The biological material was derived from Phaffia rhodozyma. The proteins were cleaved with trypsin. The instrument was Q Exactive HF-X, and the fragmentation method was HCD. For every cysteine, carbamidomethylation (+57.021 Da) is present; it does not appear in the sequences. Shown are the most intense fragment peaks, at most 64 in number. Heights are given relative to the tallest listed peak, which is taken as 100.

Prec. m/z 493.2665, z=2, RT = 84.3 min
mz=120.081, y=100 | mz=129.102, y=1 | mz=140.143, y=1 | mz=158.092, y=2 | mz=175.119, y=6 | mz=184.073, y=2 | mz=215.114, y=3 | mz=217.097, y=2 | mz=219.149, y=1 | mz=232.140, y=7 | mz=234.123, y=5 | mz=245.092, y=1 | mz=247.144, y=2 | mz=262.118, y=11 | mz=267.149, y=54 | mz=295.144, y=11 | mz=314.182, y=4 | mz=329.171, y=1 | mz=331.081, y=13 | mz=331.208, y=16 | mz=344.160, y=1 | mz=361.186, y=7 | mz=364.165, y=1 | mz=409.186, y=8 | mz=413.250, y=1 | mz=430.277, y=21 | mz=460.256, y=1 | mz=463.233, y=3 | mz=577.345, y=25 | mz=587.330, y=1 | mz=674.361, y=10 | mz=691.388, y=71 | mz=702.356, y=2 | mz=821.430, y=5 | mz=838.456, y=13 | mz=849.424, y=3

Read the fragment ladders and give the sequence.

At charge 2+, a precursor m/z of 493.2665 gives a neutral mass of 984.518 Da.

Here is the y series, read from the C-terminus and starting from water plus a proton (19.018):
y1 175.119: +156.101 = R
y2 232.140: +57.021 = G
y3 331.208: +99.068 = V
y4 430.277: +99.069 = V
y5 577.345: +147.068 = F
y6 691.388: +114.043 = N
y7 838.456: +147.068 = F
Remaining mass between the last y ion and MH+: 147.07 = F

b series read N-terminus first; origin at a proton (1.007):
b2 295.144: +294.137 = tentatively F + F
b3 409.186: +114.042 = N

So the match is FFNFVVGR, and its mass works out to 984.518 Da.

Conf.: confident
Fragment annotation:
ion	m/z
Imm-F	120.081
y1-NH3	158.092
y1	175.119
y2-NH3	215.114
FV-CO internal	219.149
y2	232.140
FN-CO internal	234.123
FV internal	247.144
FN internal	262.118
a2	267.149
b2	295.144
y3-NH3	314.182
y3	331.208
NFV internal	361.186
b3	409.186
y4-NH3	413.250
y4	430.277
NFVV internal	460.256
y5	577.345
y6-NH3	674.361
y6	691.388
y7-NH3	821.430
y7	838.456